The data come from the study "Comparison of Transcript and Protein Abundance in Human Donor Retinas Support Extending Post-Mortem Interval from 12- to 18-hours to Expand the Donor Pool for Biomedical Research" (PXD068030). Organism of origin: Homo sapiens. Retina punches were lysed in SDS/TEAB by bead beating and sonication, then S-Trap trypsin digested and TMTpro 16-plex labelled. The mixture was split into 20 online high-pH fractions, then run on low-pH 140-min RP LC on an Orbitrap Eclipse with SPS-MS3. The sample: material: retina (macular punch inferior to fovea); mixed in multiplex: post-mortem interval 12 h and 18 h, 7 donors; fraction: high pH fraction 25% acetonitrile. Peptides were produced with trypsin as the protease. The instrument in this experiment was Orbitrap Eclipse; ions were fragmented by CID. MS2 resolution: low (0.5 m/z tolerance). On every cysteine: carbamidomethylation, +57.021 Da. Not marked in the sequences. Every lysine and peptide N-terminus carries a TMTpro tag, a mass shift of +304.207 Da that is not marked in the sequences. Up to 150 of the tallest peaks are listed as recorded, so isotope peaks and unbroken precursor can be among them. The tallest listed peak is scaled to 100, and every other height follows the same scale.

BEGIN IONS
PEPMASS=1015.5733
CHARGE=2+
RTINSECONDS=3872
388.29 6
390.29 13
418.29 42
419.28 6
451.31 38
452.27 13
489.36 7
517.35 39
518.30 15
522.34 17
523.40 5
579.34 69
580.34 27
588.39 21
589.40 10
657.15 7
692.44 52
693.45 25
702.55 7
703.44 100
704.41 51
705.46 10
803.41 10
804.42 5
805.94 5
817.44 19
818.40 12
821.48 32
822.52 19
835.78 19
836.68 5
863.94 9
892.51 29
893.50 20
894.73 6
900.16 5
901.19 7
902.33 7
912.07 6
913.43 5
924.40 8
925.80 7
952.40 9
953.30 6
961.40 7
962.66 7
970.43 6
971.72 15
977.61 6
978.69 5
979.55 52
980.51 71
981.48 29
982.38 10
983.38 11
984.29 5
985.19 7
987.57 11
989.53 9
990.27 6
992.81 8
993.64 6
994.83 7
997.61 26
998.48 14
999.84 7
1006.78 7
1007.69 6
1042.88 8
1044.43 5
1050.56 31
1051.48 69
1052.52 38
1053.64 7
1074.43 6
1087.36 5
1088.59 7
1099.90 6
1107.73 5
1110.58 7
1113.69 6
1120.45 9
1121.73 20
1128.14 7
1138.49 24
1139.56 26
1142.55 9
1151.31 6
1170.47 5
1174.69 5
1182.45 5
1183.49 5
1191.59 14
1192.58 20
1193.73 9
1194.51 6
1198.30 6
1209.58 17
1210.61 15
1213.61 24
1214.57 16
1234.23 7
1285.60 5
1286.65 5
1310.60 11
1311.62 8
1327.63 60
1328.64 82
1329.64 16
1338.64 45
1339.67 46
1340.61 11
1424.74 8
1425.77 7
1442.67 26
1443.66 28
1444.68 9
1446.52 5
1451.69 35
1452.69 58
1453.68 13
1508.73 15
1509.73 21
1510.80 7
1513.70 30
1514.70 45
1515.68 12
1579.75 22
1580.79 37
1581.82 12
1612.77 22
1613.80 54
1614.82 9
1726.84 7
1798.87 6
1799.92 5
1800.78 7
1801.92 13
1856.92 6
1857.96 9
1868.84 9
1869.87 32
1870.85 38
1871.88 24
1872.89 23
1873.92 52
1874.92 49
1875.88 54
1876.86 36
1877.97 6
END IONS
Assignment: LVADNYASAELGAK
Reliability: 0.99
Modifications: only the fixed ones | Theoretical neutral mass: 2029.1341 Da | Mass error: -1.0 ppm | Intensity explained: 53% | Backbone bonds with an ion: 13 of 13 | Protein: Retinol-binding protein 3 (RBP3, P10745) | Protein positions: 947-960 | Protein's organism: Homo sapiens | Stretches of unproven order: none
Peaks accounted for:
451.31 y1
522.34 y2
579.34 y3
692.44 y4
821.48 y5
892.51 y6
979.55 y7
1050.56 y8
1213.61 y9
1327.63 y10
1442.67 y11
1513.70 y12
1612.77 y13
418.29 b1
517.35 b2
588.39 b3
703.44 b4
817.44 b5
980.51 b6
1051.48 b7
1138.49 b8
1209.58 b9
1338.64 b10
1451.69 b11
1508.73 b12
1579.75 b13
1424.74 y11-H2O
1191.59 b9-H2O
1192.58 b9-NH3
390.29 a1
489.36 a2
1110.58 a8
419.28 b1 isotope
452.27 y1 isotope
518.30 b2 isotope
523.40 y2 isotope
580.34 y3 isotope
589.40 b3 isotope
693.45 y4 isotope
704.41 b4 isotope
818.40 b5 isotope
822.52 y5 isotope
893.50 y6 isotope
981.48 b6 isotope
1052.52 b7 isotope
1193.73 b9-NH3 isotope
1210.61 b9 isotope
1214.57 y9 isotope
1339.67 b10 isotope
1443.66 y11 isotope